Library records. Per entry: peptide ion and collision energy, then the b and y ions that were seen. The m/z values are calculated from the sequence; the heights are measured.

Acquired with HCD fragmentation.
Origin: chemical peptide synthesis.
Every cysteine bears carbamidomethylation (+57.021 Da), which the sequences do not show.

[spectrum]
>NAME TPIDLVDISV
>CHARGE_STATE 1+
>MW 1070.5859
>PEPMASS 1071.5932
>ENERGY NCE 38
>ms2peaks
199.108 24 = b2
205.118 2 = y2
312.192 18 = b3
427.219 100 = b4
540.303 24 = b5
639.371 6 = b6
754.398 11 = b7

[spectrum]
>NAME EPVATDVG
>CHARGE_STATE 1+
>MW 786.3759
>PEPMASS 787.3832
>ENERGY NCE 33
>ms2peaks
175.108 32 = y2
227.103 54 = b2
326.171 35 = b3
397.208 100 = b4
498.256 27 = b5
613.283 59 = b6

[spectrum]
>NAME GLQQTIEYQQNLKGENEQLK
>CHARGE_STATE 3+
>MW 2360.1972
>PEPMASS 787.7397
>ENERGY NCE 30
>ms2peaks
147.113 10 = y1
171.113 34 = b2
260.197 12 = y2
299.171 33 = b3
388.255 7 = y3
427.230 8 = b4
473.254 6 = y8^2+
517.298 2 = y4
528.278 12 = b5
529.796 3 = y9^2+
586.817 7 = y10^2+
631.341 11 = y5
641.362 3 = b6
650.846 9 = y11^2+
714.876 18 = y12^2+
760.384 4 = y6
770.404 6 = b7
796.407 63 = y13^2+
817.405 46 = y7
860.929 100 = y14^2+
917.471 70 = y15^2+
945.500 21 = y8
967.995 78 = y16^2+
1032.024 40 = y17^2+
1058.584 8 = y9
1096.053 7 = y18^2+
1172.627 10 = y10
1300.686 8 = y11
1428.744 4 = y12
1591.807 2 = y13

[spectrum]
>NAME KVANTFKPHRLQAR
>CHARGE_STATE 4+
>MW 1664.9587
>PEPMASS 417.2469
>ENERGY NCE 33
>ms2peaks
175.119 10 = y1
293.175 6 = y7^3+
322.204 2 = y5^2+
390.733 8 = y6^2+
413.251 11 = b4
418.579 2 = y10^3+
439.259 100 = y7^2+
456.593 5 = y11^3+
474.277 3 = b12^3+
480.272 13 = y12^3+
487.299 4 = y4
503.307 21 = y8^2+
513.295 9 = y13^3+
514.298 2 = b5
576.841 15 = y9^2+
627.365 13 = y10^2+
684.386 13 = y11^2+
719.905 9 = y12^2+

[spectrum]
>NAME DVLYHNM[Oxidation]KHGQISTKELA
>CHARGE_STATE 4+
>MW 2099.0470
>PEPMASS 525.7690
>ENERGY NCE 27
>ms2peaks
203.139 2 = y2
215.103 13 = b2
328.187 1 = b3
537.275 9 = y14^3+
561.324 2 = y5
591.630 21 = y15^3+
629.324 100 = y16^3+
633.312 2 = b16^3+
648.356 4 = y6
662.347 2 = y17^3+
670.314 2 = b11^2+
671.007 2 = b17^3+
736.880 2 = y13^2+
761.440 1 = y7
805.409 2 = y14^2+

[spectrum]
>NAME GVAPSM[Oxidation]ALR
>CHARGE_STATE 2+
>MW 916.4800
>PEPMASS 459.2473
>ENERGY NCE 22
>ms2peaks
157.097 25 = b2
228.134 22 = b3
345.684 100 = y6^2+
381.202 97 = y7^2+
593.308 4 = y5
690.360 57 = y6
761.397 22 = y7

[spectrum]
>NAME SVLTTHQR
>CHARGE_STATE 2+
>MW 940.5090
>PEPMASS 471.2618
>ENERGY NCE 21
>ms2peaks
175.119 5 = y1
187.108 44 = b2
300.192 13 = b3
303.178 7 = y2
321.670 10 = y5^2+
378.212 100 = y6^2+
401.239 6 = b4
427.746 4 = y7^2+
440.236 16 = y3
541.284 23 = y4
639.346 4 = b6
642.332 55 = y5
755.416 63 = y6